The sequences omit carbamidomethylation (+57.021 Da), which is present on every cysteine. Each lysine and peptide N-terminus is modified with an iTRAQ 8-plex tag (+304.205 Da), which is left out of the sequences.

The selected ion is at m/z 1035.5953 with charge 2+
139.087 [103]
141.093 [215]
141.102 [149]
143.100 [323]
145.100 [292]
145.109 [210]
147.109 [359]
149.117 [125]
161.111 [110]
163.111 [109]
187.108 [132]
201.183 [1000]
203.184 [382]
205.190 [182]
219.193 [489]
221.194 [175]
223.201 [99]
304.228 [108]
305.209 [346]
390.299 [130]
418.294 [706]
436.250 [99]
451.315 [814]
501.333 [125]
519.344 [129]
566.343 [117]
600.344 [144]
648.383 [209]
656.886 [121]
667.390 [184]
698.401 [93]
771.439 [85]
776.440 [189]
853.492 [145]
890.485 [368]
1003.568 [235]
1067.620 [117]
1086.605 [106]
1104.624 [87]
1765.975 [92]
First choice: LTEQNITLSVTDK
Estimated probability: 99%
Modified residues: only the fixed ones; Precursor error: -3.3 ppm; Explained intensity: 44%; Protein match: ATP-dependent Clp protease ATPase subunit (MAE_59550, B0JJ69); Location: 737-749; Stretches of unproven order: S9-V10
Fragment matches: 451.315 y1+, 566.343 y2+, 667.390 y3+, 853.492 y5+, 1067.620 y7+, 418.294 b1+, 519.344 b2+, 648.383 b3+, 776.440 b4+, 890.485 b5+, 1003.568 b6+, 1104.624 b7+, 501.333 b2-H2O+, 1086.605 b7-H2O+, 390.299 a1+, 305.209 tag ion

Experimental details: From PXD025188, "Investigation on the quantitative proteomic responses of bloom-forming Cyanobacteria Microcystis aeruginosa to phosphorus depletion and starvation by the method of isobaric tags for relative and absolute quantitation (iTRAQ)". Source organism: Microcystis aeruginosa. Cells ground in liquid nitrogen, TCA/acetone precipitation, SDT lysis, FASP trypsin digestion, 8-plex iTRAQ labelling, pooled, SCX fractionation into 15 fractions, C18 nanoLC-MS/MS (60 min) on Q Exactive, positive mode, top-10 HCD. Conditions of this sample: strain: FACHB-905; material: cells; medium: BG-11 with varied phosphorus; time: 7 days; mixed conditions: phosphorus 5.4 mg/L (2 replicates), 0.054 mg/L (3 replicates), 0 mg/L (3 replicates); fraction: SCX fraction 5. The proteins had been digested by trypsin. MS instrument: Q Exactive HF | fragmentation: HCD.